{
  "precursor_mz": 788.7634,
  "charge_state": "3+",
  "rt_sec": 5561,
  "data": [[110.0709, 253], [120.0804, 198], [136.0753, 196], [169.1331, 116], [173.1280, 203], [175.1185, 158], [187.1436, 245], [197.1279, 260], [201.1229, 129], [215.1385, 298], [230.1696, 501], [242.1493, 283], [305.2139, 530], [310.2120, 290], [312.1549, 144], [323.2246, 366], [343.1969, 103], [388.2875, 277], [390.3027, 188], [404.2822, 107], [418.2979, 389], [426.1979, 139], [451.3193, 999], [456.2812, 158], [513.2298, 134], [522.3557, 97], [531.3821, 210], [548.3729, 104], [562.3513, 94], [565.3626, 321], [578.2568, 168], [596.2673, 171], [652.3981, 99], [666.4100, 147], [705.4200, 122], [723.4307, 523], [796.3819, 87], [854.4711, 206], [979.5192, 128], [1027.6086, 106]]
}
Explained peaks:
m/z 451.3193: y1
m/z 565.3626: y2
m/z 666.4100: y3
m/z 723.4307: y4
m/z 854.4711: y5
m/z 215.1385: b2
m/z 456.2812: b4
m/z 652.3981: b6
m/z 705.4200: y4-H2O
m/z 197.1279: b2-H2O
m/z 310.2120: b3-H2O
m/z 187.1436: a2
m/z 312.1549: internal PVD
m/z 343.1969: internal TLQ
m/z 426.1979: internal PVDN
m/z 513.2298: internal PVDNS
m/z 305.2139: cleaved tag
Best match: LTLQPVDNSTISLQMGTNK(tmtpro) [90%]
Formula: C95[13C]7H175N25[15N]2O34S; Calculated monoisotopic mass: 2363.2691 Da; Precursor error: -0.3 ppm; Intensity explained: 51%; Source protein: Calponin-3 (Cnn3, Q9DAW9); Protein positions: 233-251; Species: Mus musculus

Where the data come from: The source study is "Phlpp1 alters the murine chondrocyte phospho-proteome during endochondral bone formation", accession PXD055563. Taxonomy: Mus musculus. Experimental condition: material: chondrocytes; extract: total protein (unenriched); fraction: 05. For digestion, trypsin was used. Mass spectrometer used: Orbitrap Fusion Lumos.